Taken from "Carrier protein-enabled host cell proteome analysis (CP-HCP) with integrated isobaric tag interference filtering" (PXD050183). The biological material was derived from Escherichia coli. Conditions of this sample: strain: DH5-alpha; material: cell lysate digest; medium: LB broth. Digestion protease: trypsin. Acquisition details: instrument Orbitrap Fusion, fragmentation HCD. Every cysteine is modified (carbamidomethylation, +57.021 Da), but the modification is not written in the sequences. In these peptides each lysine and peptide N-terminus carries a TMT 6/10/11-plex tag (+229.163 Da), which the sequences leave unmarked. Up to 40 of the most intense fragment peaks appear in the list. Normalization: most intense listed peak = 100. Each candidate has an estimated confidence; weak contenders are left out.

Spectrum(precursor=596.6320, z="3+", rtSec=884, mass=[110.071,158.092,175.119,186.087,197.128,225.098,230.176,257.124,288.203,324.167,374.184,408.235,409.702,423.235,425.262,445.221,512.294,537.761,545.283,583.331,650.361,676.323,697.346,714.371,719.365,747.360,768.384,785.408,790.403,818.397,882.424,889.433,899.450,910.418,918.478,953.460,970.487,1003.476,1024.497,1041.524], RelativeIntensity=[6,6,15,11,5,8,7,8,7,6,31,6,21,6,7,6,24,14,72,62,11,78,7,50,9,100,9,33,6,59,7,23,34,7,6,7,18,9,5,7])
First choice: AEDMAAANAMASHLR
Probability: 0.99
Other candidates: none
Modifications: only the fixed ones; Formula: C70[13C]4H123N22[15N]O24S2; Precursor error: +4.7 ppm; Bonds covered: 11 of 14; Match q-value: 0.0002; Source protein: Cysteine--tRNA ligase (cysS, P21888); Residues: 371-385; Measured neutral mass: 1786.874 Da; Residues the ladder does not order: A1-M4
Fragment assignments:
- y1 +R, 175.119
- y2 +L, 288.203
- y3 +H, 425.262
- y4 +S, 512.294
- y5 +A, 583.331
- y6 +M, 714.371
- y7 +A, 785.408
- y8 +N, 899.450
- y9 +A, 970.487
- y10 +A, 1041.524
- b4, 676.323
- b5 +A, 747.360
- b6 +A, 818.397
- b7 +A, 889.433
- b8 +N, 1003.476
- y1-NH3, 158.092
- y3-NH3, 408.235
- y6-NH3, 697.346
- y7-NH3, 768.384
- y8-NH3, 882.424
- y9-NH3, 953.460
- y10-NH3, 1024.497
- int(AN), 186.087
- int(SH), 225.098
- int(AAN), 257.124
- immonium H, 110.071